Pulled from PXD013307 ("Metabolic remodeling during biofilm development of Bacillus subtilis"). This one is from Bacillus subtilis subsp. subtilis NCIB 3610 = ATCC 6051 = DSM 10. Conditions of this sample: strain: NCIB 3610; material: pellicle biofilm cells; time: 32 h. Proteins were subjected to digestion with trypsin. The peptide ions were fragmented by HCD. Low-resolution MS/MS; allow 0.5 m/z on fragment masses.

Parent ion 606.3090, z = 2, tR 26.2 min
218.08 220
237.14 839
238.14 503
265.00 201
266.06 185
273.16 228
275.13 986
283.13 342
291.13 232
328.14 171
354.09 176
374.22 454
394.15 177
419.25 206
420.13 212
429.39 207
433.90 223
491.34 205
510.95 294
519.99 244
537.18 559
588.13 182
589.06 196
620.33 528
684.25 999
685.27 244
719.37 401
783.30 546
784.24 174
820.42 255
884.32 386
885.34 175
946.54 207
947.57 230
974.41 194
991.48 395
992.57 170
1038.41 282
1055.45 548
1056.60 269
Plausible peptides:
  GVGNTVM(+15.99)YVGAK - 0.99
PTMs: oxidation on M7 | Formula: C52H86N14O17S | Theoretical neutral mass: 1210.6016 Da | Bonds covered: 8 of 11 | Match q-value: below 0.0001 | Protein match: Phosphoribosylformylglycinamidine synthase subunit PurL (purL, P12042) | Position in protein: 206-217 | Organism: Bacillus subtilis
Peak assignments:
218.08 220 y2
237.14 839 none
238.14 503 none
265.00 201 none
266.06 185 none
273.16 228 none
275.13 986 y3
283.13 342 none
291.13 232 none
328.14 171 b4
354.09 176 none
374.22 454 y4
394.15 177 none
419.25 206 none
420.13 212 none
429.39 207 none
433.90 223 none
491.34 205 none
510.95 294 none
519.99 244 none
537.18 559 y5
588.13 182 none
589.06 196 none
620.33 528 none
684.25 999 y6
685.27 244 y6 M+1
719.37 401 none
783.30 546 y7
784.24 174 y7 M+1
820.42 255 none
884.32 386 y8
885.34 175 y8 M+1
946.54 207 none
947.57 230 none
974.41 194 none
991.48 395 none
992.57 170 none
1038.41 282 y10-NH3
1055.45 548 y10
1056.60 269 y10 M+1